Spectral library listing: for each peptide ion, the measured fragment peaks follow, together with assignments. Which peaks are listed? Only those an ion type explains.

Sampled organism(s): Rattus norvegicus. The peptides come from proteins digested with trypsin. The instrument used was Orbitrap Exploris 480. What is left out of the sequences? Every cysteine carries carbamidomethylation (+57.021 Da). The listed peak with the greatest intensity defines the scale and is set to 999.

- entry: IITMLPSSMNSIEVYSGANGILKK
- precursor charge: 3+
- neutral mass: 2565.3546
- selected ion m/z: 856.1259
                M/Z  Relative intensity          Annotation
===========================================================
            1995.02                 999                 y19
             199.18                 991                  a2
             227.18                 653                  b2
            1278.71                 614                 y12
             328.22                 609                  b3
            1050.59                 593                 y10
             129.10                 494              y1-H2O
             233.10                 483         internal TM
             346.18                 410        internal ITM
             887.53                 392                  y9
             459.26                 359                  b4
            1149.66                 309                 y11
             205.10                 285      internal TM-CO
             136.08                 229              imm. Y
             800.50                 200                  y8
            1592.87                 196                 y15
            1478.82                 195                 y14
            2108.11                 180                 y20
             147.11                 179                  y1
            1391.79                 175                 y13
             157.10                 169      internal PS-CO
             272.12                 159        internal PSS
             517.21                 140      internal PSSMN
             431.27                 136                  a4
             388.29                 135                  y3
            1810.94                 130                 y17
             604.24                 127     internal PSSMNS
             215.14                 113         internal IT
             275.21                 112                  y2
             558.40                  87                  y5
             242.19                  87         internal LK
             185.09                  86         internal PS
             284.20                  77        internal GIL
             245.13                  75         internal ML
             672.44                  68                  y6
             572.35                  66                  b5
             217.14                  65      internal ML-CO
$$$$
ID confidence: 99%